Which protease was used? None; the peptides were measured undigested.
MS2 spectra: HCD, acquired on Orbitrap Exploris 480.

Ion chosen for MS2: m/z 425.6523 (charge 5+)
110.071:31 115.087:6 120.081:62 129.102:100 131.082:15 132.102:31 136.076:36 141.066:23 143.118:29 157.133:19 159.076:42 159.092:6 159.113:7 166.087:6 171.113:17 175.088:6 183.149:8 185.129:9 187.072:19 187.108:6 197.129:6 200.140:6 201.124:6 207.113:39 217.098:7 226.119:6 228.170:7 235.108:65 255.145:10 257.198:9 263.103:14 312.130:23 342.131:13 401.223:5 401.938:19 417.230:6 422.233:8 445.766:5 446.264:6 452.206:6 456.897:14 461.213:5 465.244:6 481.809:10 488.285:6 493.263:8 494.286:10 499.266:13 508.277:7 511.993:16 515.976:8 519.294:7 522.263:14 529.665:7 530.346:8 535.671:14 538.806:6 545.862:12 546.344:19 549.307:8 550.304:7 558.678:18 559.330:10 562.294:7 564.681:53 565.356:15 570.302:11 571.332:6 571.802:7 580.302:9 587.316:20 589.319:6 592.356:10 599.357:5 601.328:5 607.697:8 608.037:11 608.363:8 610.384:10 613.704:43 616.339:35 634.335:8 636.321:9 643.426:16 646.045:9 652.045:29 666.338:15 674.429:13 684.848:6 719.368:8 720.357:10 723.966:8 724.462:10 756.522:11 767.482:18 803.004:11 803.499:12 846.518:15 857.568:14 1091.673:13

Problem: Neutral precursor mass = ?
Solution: With 1.00728 as the proton mass, (m/z − 1.00728) × 5 = 2123.225 Da.

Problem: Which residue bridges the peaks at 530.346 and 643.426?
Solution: The residue matching the gap of 113.080 is leucine or isoleucine (L/I), residue mass 113.084.

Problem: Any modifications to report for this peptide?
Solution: No.

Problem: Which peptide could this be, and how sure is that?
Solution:
#1 VADFSASVKKPHTLLQRVK, 99%

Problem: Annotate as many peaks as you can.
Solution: Imm-H (110.071); Imm-F (120.081); y1-H2O+ (129.102); a2+ (143.118); b2+ (171.113); y2-H2O+ (228.170); b10-H2O++ (508.277); y13+++ (511.993); y4+ (530.346); y14+++ (535.671); y9++ (546.344); y15+++ (564.681); y10++ (610.384); y16+++ (613.704); b12++ (634.335); y5+ (643.426); y17+++ (652.045); y11++ (674.429); y12++ (723.966); y12++ 13C (724.462); y13++ (767.482); y14++ (803.004); y14++ 13C (803.499); y15++ (846.518); y7+ (857.568); y9+ (1091.673)